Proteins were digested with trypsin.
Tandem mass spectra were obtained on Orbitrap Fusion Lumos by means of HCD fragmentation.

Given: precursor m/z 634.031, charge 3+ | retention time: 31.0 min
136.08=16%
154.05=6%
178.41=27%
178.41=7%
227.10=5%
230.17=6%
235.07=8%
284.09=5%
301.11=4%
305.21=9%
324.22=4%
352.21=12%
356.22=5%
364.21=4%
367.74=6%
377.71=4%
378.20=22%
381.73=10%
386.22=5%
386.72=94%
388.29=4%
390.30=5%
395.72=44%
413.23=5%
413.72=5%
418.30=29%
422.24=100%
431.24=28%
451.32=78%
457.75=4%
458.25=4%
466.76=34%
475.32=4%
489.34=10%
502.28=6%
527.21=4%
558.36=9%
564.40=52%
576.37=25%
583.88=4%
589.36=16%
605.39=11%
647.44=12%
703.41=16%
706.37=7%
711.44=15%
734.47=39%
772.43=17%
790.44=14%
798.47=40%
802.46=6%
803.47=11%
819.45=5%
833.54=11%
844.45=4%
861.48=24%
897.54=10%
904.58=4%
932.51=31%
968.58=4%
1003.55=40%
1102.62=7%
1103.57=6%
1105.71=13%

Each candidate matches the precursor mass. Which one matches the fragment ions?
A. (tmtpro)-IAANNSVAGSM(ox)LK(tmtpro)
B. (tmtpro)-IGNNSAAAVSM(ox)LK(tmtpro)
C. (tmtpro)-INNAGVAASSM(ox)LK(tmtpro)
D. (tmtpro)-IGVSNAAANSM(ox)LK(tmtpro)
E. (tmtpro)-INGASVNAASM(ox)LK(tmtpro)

(tmtpro)-IGNNSAAAVSM(ox)LK(tmtpro), option B. The matched b and y ions number 9 for A, 16 for B, 7 for C, 8 for D and 8 for E.

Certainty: secure, 99%
Peak labels: [(305.21, "tag ion"), (324.22, "y3-CH4SO^2"), (356.22, "y3^2"), (390.30, "a1"), (418.30, "b1"), (451.32, "y1"), (475.32, "b2"), (564.40, "y2"), (589.36, "b3"), (647.44, "y3-CH4SO"), (703.41, "b4"), (711.44, "y3"), (734.47, "y4-CH4SO"), (772.43, "b5-H2O"), (790.44, "b5"), (798.47, "y4"), (833.54, "y5-CH4SO"), (844.45, "b6-NH3"), (861.48, "b6"), (897.54, "y5"), (904.58, "y6-CH4SO"), (932.51, "b7"), (968.58, "y6"), (1003.55, "b8"), (1102.62, "b9")]